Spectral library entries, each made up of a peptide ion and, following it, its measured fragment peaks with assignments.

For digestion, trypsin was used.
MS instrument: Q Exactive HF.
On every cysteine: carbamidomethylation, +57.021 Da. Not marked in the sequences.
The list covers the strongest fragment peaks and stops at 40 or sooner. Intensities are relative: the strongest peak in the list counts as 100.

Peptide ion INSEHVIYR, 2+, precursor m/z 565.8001
84.045 (11) Imm-E-H2O
84.081 (42)
86.097 (100) Imm-L/I
101.071 (18)
110.072 (75) Imm-H
120.081 (30)
129.102 (69)
130.086 (23)
136.076 (15) Imm-Y
145.097 (16)
147.113 (51)
173.092 (29)
175.119 (27) y1
178.053 (12)
181.108 (10)
199.181 (27)
201.123 (13)
209.104 (19)
210.025 (74)
272.160 (11)
288.133 (10)
294.181 (42)
353.193 (11)
365.219 (11)
444.210 (50) b4
451.265 (10) y3
452.243 (11) y7^2
477.240 (14)
479.732 (22)
509.257 (17) y8^2
556.781 (16)
590.329 (24)
593.194 (11)
639.279 (9)
687.387 (16) y5
750.355 (64)
774.400 (11)
886.365 (10)
887.404 (17)
903.444 (14)
Conf.: 95%

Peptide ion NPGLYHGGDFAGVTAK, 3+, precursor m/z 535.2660
120.081 (100) Imm-F
129.102 (72) y1-H2O
130.086 (26) y1-NH3
136.076 (60) Imm-Y
143.118 (15)
147.113 (51) y1
166.061 (15)
167.055 (15)
175.119 (32)
187.144 (21)
195.076 (14) b2-NH3
210.025 (14)
215.139 (31)
218.150 (24) y2
240.134 (13)
242.150 (30)
243.133 (15)
251.150 (14)
299.062 (57)
319.198 (27) y3
415.036 (22)
428.252 (14)
439.176 (19)
475.287 (54) y5
497.248 (16) y15^3
497.621 (38)
500.582 (24)
523.912 (17)
530.268 (21) y11^2
546.322 (32) y6
576.738 (14)
600.346 (53)
677.397 (65)
693.385 (16) y7
696.843 (17) y14^2
697.357 (18)
701.834 (17)
828.449 (15)
835.333 (15)
922.454 (30) y10
Conf.: 99%

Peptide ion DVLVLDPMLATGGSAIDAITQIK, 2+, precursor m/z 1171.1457
185.165 (9) int. VL-CO
187.108 (17) a2
213.159 (15) int. VL
215.102 (55) b2
229.100 (8) int. PM
230.114 (4) int. TQ
260.196 (4) y2
283.164 (8)
328.185 (100) b3
342.183 (13) int. PML
399.260 (4) a4
413.219 (8) int. PMLA
427.254 (51) b4
441.267 (13) int. LVLD
457.212 (9) int. LDPM
489.302 (22) y4
528.246 (4)
540.337 (8) b5
556.291 (4)
602.385 (6) y5
673.429 (17) y6
786.390 (7)
788.441 (11) y7
843.948 (4) y17^2
844.448 (8) y17^2+i
901.528 (7) y8
972.581 (5) y9
996.505 (4)
1059.588 (3) y10
1116.617 (10) y11
1117.606 (4)
1173.649 (23) y12
1274.693 (32) y13
1345.731 (35) y14
1458.796 (11) y15
1686.911 (49) y17
1801.933 (15) y18
1803.902 (7)
1915.007 (7) y19
1916.004 (11) y19+i
Conf.: 90%